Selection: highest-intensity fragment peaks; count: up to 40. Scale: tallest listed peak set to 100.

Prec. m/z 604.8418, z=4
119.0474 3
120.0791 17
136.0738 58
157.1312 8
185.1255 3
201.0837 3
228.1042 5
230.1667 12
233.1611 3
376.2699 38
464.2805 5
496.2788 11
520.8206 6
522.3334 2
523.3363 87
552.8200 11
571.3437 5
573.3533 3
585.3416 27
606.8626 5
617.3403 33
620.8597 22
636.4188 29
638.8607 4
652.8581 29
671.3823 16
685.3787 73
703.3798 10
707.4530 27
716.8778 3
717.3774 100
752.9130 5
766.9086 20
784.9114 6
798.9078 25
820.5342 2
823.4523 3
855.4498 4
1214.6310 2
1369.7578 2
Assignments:
ion	m/z
y1	376.2699
y2	523.3363
y3	636.4188
y4	707.4530
y5	820.5342
b4²⁺	496.2788
b5²⁺	552.8200
b6²⁺	617.3403
b7²⁺	652.8581
b8²⁺	717.3774
b9²⁺	798.9078
b10²⁺	855.4498
b8-CH4SO	1369.7578
int(LA-CO)	157.1312
int(LA)	185.1255
int(EA)	201.0837
F immonium	120.0791
Y immonium	136.0738
whole tag	230.1667
Sequence: (+229.16)-M(+15.99)K(+229.16)QELEAEYLAIFK(+229.16)
P(correct): 0.99
Mods: a TMT 6/10/11-plex tag on the N-terminus, oxidation on M1, a TMT 6/10/11-plex tag on K2 and a TMT 6/10/11-plex tag on K14
Molecular formula: C103[13C]12H185N20[15N]3O30S
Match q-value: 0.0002
Neutral mass: 2415.338 Da

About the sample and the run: Sampled organism(s): Mus musculus. Recorded for this sample: run type: fraction series; material: striatum; mixed conditions: vehicle + L-dopa and sitagliptin + L-dopa; fraction: fraction 09. Protein digestion was performed with trypsin. Instrument used: Orbitrap Exploris 240. Fragmentation used: HCD.